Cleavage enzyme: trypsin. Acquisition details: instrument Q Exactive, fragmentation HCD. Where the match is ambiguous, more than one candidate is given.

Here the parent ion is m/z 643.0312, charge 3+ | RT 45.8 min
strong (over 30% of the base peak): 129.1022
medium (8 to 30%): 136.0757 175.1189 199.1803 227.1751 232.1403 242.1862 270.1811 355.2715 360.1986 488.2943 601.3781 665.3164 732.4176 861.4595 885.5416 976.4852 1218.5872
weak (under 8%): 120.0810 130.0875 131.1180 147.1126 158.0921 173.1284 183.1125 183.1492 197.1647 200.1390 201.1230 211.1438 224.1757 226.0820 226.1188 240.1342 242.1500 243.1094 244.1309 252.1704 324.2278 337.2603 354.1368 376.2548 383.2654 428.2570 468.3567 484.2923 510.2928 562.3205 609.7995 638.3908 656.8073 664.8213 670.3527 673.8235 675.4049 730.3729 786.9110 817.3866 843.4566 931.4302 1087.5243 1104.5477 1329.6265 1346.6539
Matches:
1. IKLLIQNQDEMIKQGR, near certain
Modified residues: none; Chemical formula: C83H147N25O25S; Calculated mass: 1926.0721 Da; Mass error: -0.2 ppm; Backbone bonds with an ion: 14 of 15; Order taken from the database: I1-K2
Peak annotations:
175.1189,y1
232.1403,y2
360.1986,y3
488.2943,y4
601.3781,y5
732.4176,y6
861.4595,y7
976.4852,y8
1104.5477,y9
1218.5872,y10
609.7995,y10²⁺
1346.6539,y11
673.8235,y11²⁺
730.3729,y12²⁺
786.9110,y13²⁺
843.4566,y14²⁺
242.1862,b2
355.2715,b3
468.3567,b4
158.0921,y1-NH3
1087.5243,y9-NH3
1329.6265,y11-NH3
664.8213,y11-H2O²⁺
665.3164,y11-NH3²⁺
224.1757,b2-H2O
337.2603,b3-H2O